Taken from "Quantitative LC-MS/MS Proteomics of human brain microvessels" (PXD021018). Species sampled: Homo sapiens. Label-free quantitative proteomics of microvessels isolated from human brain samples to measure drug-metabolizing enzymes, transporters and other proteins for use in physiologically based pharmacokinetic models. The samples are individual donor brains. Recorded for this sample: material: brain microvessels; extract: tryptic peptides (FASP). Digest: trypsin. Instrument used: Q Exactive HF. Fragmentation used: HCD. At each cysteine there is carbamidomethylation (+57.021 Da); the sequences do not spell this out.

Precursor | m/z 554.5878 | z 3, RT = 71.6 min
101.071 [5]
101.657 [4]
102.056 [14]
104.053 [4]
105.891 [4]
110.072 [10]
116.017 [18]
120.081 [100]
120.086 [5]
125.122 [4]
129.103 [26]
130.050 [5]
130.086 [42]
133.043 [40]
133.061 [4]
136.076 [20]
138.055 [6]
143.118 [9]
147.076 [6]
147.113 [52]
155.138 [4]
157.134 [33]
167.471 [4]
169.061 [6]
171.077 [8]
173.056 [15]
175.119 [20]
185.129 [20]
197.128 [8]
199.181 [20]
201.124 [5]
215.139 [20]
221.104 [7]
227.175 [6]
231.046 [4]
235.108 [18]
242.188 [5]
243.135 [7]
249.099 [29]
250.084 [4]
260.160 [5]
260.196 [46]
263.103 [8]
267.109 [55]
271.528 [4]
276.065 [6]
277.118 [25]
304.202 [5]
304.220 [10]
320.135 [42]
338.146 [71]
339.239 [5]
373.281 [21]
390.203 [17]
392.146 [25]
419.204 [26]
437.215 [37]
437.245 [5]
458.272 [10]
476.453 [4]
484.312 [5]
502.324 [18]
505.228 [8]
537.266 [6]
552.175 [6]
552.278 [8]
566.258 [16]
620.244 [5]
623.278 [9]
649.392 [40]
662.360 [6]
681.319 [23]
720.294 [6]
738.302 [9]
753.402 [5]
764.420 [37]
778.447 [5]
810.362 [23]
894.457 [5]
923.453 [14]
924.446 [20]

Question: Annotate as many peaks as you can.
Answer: 102.056 (a1), 110.072 (imm. H), 120.081 (imm. F), 129.103 (y1-18), 130.086 (y1-17), 133.043 (imm. C(cam)), 147.113 (y1), 173.056 (GD internal), 199.181 (LL-28 internal), 215.139 (Q[+0.9840]L-28 internal), 227.175 (LL internal), 235.108 (DF-28 internal), 242.188 (y2-18), 243.135 (Q[+0.9840]L internal), 249.099 (b2-18), 260.196 (y2), 263.103 (DF internal), 267.109 (b2), 276.065 (DC internal), 277.118 (FQ[+0.9840] internal), 320.135 (b3-18), 338.146 (b3), 373.281 (y3), 390.203 (FQ[+0.9840]L internal), 392.146 (DFQ[+0.9840] internal), 419.204 (b4-18), 437.215 (b4), 484.312 (y4-18), 502.324 (y4), 505.228 (DFQ[+0.9840]L internal), 552.175 (CDFQ[+0.9840] internal), 566.258 (b5), 623.278 (b6), 649.392 (y5), 720.294 (b7-18), 738.302 (b7), 764.420 (y6), 924.446 (y7)

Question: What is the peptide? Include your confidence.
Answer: EHAVEGDCDFQ[+0.9840]LLK
Est. probability: 99%
Other possibilities: n/a

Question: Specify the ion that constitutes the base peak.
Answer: m/z 120.081 is identified as imm. F, representing the immonium ion of phenylalanine.